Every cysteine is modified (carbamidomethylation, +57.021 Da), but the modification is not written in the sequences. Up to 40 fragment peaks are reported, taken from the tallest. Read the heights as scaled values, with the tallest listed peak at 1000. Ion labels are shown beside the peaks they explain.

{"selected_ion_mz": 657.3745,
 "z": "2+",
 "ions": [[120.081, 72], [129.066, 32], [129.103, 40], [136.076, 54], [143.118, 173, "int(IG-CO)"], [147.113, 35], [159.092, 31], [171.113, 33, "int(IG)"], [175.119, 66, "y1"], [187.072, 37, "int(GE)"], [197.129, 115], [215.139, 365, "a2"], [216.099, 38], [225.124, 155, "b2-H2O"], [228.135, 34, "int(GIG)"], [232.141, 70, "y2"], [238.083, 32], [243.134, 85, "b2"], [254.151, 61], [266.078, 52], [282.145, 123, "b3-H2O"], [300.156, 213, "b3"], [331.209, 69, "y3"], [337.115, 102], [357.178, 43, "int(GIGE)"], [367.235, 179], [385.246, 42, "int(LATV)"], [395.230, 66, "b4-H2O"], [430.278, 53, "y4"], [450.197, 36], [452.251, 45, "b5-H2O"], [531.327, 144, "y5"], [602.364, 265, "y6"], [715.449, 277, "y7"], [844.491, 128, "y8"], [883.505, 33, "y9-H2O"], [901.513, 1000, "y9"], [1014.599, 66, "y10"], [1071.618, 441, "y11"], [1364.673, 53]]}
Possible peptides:
- EIGIGELATVVGR, very high
Elemental formula: C57H100N16O19 | Theoretical neutral mass: 1312.7351 Da | Mass error: -0.5 ppm | Residues whose order the peaks leave open: E1-I2

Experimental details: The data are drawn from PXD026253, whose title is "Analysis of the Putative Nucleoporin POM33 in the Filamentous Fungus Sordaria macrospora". Biological source: Sordaria macrospora. Sample details: material: mycelium; medium: biomalt maize medium (BMM), liquid; time: 3 days growth; extract: anti-TagRFP-T pulldown, in-gel tryptic digest. Enzymatic digestion was performed using trypsin. The instrument in this experiment was Q Exactive HF. Charge deconvolution was applied to those fragments whose charge was readable.